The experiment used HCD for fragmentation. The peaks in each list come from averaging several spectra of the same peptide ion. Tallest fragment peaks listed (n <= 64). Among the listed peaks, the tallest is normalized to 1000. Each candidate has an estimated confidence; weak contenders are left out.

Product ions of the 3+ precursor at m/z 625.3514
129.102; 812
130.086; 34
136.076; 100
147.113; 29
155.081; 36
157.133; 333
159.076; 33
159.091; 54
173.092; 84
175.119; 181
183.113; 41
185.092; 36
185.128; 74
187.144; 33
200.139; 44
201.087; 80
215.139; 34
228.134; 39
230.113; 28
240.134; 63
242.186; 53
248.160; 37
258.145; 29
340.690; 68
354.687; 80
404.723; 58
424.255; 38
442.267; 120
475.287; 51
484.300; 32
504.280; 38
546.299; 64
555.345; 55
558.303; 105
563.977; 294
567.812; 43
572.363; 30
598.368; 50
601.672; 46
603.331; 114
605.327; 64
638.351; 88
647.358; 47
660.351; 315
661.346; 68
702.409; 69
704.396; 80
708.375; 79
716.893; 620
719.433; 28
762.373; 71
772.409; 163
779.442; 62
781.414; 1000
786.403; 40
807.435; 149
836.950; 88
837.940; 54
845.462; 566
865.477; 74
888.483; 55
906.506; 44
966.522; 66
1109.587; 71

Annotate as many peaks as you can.
y1 +R 175.119 | y5 572.363 | y6 +F 719.433 | y9++ +QTW 567.812 | y10++ +A 603.331 | y11++ +N 660.351 | y12++ +L 716.893 | y13++ +E 781.414 | y14++ +K 845.462 | y14+++ 563.977 | y15+++ +L 601.672 | b2 +AL 185.128 | b4 +KE 442.267 | b5 +L 555.345 | b14++ 772.409 | y4-NH3 484.300 | y6-NH3 702.409 | y7-NH3 888.483 | y12-NH3++ 708.375 | y14-NH3++ 836.950 | b4-H2O 424.255 | a2 157.133 | internal LN-CO 200.139 | internal LN 228.134 | internal QT 230.113 | internal KE-H2O 240.134 | internal LK 242.186 | internal KE 258.145 | W immonium 159.091

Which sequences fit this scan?
ALKELNAQTWFAGLRR
Match confidence: 0.99